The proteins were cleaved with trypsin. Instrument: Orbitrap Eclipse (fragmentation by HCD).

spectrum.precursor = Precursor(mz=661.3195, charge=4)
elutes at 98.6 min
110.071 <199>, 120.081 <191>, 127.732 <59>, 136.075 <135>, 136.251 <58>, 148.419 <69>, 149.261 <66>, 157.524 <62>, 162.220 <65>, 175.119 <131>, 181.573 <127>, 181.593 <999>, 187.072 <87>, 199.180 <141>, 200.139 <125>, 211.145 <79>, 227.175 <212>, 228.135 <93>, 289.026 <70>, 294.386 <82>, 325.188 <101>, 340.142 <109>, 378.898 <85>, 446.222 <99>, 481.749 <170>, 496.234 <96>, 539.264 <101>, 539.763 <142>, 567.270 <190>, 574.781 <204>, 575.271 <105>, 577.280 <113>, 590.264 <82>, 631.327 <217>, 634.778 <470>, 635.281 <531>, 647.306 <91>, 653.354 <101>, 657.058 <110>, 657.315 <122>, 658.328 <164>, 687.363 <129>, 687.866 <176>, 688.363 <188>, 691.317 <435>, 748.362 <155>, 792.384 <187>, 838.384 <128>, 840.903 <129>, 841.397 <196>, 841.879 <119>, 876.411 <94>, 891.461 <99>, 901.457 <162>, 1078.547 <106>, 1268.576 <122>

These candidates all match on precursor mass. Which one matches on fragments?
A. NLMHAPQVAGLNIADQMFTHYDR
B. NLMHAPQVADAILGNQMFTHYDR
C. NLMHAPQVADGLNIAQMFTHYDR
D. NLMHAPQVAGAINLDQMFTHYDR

Candidate B: NLMHAPQVADAILGNQMFTHYDR. Matched ions (b and y): 13 for A, 17 for B, 14 for C and 13 for D.

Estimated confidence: confident, 99%
Peak assignments: imm. H 110.071, imm. F 120.081, imm. Y 136.075, y1 175.119, int. AD 187.072, int. IL-CO 199.180, a2 200.139, int. IL 227.175, b2 228.135, int. PQV 325.188, int. MHA 340.142, b9++ 481.749, b4 496.234, b10++ 539.264, b5 567.270, b11++ 574.781, y4 590.264, b12++ 631.327, y10++ 634.778, y10++ iso1 635.281, b6-NH3 647.306, precursor-NH3++++ 657.058, precursor-NH3++++ iso1 657.315, b13++ 687.866, b13++ iso1 688.363, y5 691.317, b7 792.384, y6 838.384, y14++ 840.903, y15++ 876.411, b8 891.461